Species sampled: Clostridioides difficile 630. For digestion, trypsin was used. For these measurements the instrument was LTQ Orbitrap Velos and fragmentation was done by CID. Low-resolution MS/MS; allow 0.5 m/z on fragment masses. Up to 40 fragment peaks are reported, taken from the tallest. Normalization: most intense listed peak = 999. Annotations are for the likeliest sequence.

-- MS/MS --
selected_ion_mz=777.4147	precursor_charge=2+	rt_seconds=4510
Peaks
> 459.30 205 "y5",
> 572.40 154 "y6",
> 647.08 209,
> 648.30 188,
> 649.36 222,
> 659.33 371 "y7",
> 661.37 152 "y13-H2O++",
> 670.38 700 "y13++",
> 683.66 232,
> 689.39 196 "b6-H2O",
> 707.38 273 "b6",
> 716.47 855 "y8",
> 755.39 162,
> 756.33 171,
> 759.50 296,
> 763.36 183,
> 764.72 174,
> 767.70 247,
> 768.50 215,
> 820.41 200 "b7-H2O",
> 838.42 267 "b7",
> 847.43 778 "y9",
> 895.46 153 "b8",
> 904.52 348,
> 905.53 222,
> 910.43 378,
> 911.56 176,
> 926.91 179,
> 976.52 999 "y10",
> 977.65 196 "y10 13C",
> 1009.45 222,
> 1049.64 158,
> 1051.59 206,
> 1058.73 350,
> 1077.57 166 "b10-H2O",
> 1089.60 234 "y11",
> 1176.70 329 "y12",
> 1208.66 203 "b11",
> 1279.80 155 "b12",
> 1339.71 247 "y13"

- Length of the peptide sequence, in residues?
  15 residues long.

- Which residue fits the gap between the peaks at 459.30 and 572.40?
  Between the peaks lies a gap of 113.10, matching leucine or isoleucine (L/I), for which the residue mass is 113.08.

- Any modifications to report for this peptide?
  No modifications to list.

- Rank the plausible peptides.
  TLYSLEMGSLLAGAK, near certain